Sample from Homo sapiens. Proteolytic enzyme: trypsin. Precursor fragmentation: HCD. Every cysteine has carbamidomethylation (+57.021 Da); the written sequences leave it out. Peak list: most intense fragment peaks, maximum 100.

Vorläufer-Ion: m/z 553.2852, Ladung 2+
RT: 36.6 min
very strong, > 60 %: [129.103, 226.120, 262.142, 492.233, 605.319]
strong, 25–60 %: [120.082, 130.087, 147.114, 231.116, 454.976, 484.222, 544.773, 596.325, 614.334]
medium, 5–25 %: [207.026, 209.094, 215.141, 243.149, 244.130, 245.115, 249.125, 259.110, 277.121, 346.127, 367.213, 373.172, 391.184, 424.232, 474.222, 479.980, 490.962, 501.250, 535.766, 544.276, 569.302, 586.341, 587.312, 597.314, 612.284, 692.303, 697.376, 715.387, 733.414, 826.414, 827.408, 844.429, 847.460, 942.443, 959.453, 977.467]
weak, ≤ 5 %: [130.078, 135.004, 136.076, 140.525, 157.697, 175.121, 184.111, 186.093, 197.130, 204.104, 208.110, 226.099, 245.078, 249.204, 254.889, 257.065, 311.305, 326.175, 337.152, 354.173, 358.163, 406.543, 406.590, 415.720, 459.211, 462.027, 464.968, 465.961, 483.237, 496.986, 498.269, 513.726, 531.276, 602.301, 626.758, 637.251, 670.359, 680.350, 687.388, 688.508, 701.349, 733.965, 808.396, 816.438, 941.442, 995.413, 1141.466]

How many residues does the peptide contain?
9 residues.

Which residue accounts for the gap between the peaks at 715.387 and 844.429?
Measured gap 129.042 versus residue mass 129.043: a match to glutamate (E).

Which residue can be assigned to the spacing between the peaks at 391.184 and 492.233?
Observed 101.049, residue mass 101.048, matched to threonine (T).

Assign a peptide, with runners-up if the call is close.
(-17.03)-QFNKLTEDK (confidence 99%)

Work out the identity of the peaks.
y1 at 147.114, y2 at 262.142, y3 at 391.184, y4 at 492.233, y5 at 605.319, y6 at 733.414, y6++ at 367.213, y7 at 847.460, y7++ at 424.232, b2 at 259.110, b4 at 501.250, b5 at 614.334, b6 at 715.387, b7 at 844.429, b8 at 959.453, y1-H2O at 129.103, y1-NH3 at 130.087, y2-H2O at 244.130, y2-NH3 at 245.115, y3-H2O at 373.172, y4-H2O at 474.222, y5-H2O at 587.312, y7-NH3++ at 415.720, b4-H2O at 483.237, b4-NH3 at 484.222, b5-H2O at 596.325, b6-H2O at 697.376, b7-H2O at 826.414, b8-H2O at 941.442, a2 at 231.116, a5 at 586.341, a6 at 687.388, parent-H2O++ at 544.276, parent-NH3++ at 544.773, LT-H2O internal at 197.130, LT internal at 215.141, NK internal at 243.149, ED internal at 245.078, TED internal at 346.127, LTED internal at 459.211, immonium F at 120.082

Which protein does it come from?
Transcription intermediary factor 1-beta (TRIM28, Q13263), residues 771 to 779.

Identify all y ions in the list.
y1, y2, y3, y4, y5, y6 and y7.